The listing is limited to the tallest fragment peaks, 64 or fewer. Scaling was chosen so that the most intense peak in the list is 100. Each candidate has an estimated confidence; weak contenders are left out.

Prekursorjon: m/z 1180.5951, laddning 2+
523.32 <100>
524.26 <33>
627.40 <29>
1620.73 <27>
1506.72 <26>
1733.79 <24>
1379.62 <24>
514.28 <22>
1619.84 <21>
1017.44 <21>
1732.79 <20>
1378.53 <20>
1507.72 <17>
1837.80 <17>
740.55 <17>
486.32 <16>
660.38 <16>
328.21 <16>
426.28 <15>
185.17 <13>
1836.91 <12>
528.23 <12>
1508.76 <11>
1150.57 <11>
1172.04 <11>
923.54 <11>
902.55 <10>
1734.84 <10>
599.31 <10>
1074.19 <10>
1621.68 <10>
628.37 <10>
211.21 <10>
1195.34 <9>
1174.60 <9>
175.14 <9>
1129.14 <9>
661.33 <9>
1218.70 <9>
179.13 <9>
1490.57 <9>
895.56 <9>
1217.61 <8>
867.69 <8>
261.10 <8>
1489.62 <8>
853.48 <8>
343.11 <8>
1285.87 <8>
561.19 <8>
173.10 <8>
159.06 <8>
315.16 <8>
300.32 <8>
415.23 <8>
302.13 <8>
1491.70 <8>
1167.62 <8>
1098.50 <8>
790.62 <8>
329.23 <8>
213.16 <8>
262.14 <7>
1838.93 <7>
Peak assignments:
- 175.14: y1
- 329.23: y3
- 426.28: y4
- 523.32: y5
- 660.38: y6
- 902.55: y8
- 1017.44: y9
- 1217.61: y11
- 1378.53: y12
- 1506.72: y13
- 1619.84: y14
- 1732.79: y15
- 923.54: y16²⁺
- 1074.19: y18²⁺
- 213.16: b2
- 328.21: b3
- 514.28: b4
- 627.40: b5
- 740.55: b6
- 853.48: b7
- 1836.91: b15
- 1489.62: y13-NH3
- 185.17: a2
- 300.32: a3
- 486.32: a4
- 599.31: a5
- 159.06: imm. W
- 524.26: y5 iso1
- 628.37: b5 iso1
- 1490.57: y13-NH3 iso1
- 1507.72: y13 iso1
- 1620.73: y14 iso1
- 1733.79: y15 iso1
- 1837.80: b15 iso1
Matches:
1) LVDWIILQC[Carboxymethyl]AEDIEHPPPGR isolated at M+1	very strong, 99%
Elemental formula: C106H163N27O32S
Theoretical neutral mass: 2358.1678 Da
Matched intensity: 68%
Bond coverage: 15 of 19
Measured neutral mass: 2359.176 Da (M+1 peak)
Stretches of unproven order: L1-V2, A10-E11, I13-E14, P18-G19

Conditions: Proteolytic enzyme: trypsin. These are HCD spectra acquired on Orbitrap Fusion Lumos. The fragment scans are low resolution (about ±0.5 m/z).